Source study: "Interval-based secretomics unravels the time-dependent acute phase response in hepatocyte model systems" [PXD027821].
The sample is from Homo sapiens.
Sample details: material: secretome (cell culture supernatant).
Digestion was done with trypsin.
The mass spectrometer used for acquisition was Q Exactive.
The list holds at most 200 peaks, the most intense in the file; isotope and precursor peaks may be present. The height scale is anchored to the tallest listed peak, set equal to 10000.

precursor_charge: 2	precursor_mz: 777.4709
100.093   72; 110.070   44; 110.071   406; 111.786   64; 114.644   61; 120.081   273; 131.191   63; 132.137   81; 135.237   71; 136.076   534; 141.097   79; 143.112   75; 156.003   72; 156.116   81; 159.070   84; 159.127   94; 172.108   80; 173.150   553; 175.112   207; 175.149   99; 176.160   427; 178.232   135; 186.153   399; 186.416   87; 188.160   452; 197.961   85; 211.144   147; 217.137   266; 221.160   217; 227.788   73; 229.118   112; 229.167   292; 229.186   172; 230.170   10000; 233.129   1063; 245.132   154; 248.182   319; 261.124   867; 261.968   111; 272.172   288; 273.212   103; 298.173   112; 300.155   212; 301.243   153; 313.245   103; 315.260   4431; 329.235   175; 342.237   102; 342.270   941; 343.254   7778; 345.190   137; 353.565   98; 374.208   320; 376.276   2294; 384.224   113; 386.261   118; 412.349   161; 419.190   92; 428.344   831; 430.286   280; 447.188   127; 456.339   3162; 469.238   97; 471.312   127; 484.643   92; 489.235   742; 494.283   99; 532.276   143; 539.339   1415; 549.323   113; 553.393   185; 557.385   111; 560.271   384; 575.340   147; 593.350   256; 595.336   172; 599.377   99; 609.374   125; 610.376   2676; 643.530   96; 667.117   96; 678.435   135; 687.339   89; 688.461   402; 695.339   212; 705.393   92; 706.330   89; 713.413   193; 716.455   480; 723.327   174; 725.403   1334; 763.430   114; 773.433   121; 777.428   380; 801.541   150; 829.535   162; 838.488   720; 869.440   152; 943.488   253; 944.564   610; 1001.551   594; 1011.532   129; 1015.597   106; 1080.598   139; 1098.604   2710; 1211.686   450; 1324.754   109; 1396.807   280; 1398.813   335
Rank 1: [TMT6plex]-IIPYLDAYK[TMT6plex]
Conf.: near certain, 99%
Modifications: a TMT 6/10/11-plex tag on the N-terminus and a TMT 6/10/11-plex tag on K9
Error: +0.1 ppm
Backbone bonds with an ion: 8 of 8
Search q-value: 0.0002
Ion assignments:
ion	m/z
y1+	376.276
y2+	539.339
y3+	610.376
y4+	725.403
y5+	838.488
y6+	1001.551
y7+	1098.604
y8+	1211.686
b1+	343.254
b2+	456.339
b3+	553.393
b4+	716.455
b5+	829.535
b6+	944.564
b7+	1015.597
y3-NH3+	593.350
y7-H2O+	1080.598
a1+	315.260
a2+	428.344
a4+	688.461
a5+	801.541
internal IP	211.144
internal LD	229.118
internal PY-CO	233.129
internal PY	261.124
internal LDA	300.155
internal IPY	374.208
internal PYLD	489.235
internal PYLDA	560.271
immonium Y	136.076
cleaved tag	230.170